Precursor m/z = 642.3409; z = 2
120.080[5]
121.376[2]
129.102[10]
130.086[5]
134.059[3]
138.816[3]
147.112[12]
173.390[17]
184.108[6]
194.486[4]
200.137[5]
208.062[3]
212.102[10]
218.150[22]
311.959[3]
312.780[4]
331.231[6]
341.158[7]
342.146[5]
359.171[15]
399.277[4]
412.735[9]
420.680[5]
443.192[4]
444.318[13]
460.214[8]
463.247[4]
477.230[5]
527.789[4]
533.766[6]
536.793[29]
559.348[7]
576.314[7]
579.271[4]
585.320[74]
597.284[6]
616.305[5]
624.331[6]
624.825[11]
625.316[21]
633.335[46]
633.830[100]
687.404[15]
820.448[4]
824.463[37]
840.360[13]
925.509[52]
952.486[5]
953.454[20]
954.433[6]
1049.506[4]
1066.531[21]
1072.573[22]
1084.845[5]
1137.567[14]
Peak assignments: 147.112 = y(1) +K, 218.150 = y(2) +A, 331.231 = y(3) +L, 444.318 = y(4) +L, 559.348 = y(5) +D, 687.404 = y(6) +Q, 824.463 = y(7) +H, 412.735 = y(7)(2+), 925.509 = y(8) +T, 1072.573 = y(9) +F, 536.793 = y(9)(2+), 585.320 = y(10)(2+) +P, 212.102 = b(2) +NP, 359.171 = b(3) +F, 460.214 = b(4) +T, 597.284 = b(5) +H, 840.360 = b(7) +QD, 420.680 = b(7)(2+), 953.454 = b(8) +L, 477.230 = b(8)(2+), 1066.531 = b(9) +L, 533.766 = b(9)(2+), 1137.567 = b(10) +A, 129.102 = y(1)-18, 130.086 = y(1)-17, 200.137 = y(2)-18, 527.789 = y(9)-18(2+), 576.314 = y(10)-18(2+), 341.158 = b(3)-18, 342.146 = b(3)-17, 443.192 = b(4)-17, 579.271 = b(5)-18, 1049.506 = b(9)-17, 184.108 = a(2), 633.335 = precursor-18(2+), 633.830 = precursor-17(2+), 120.080 = immonium F
Suggested sequence: NPFTHQDLLAK (confident)
Calculated monoisotopic mass: 1282.6670 Da; Error: +0.2 ppm; Bond coverage: 10 of 10; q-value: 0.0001; Protein match: Mycothiol S-conjugate amidase (mca4, A0A0D8FSH4); Residues whose order the peaks leave open: none

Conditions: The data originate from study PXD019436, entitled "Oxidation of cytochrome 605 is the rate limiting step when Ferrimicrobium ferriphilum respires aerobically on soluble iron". The sample was prepared from Ferrimicrobium acidiphilum DSM 19497. Experimental condition: run type: fraction series; strain: DSM 19497; material: cells; fraction: basic reverse phase fraction 10. Enzyme: trypsin. Spectra were recorded on Orbitrap Fusion using HCD fragmentation.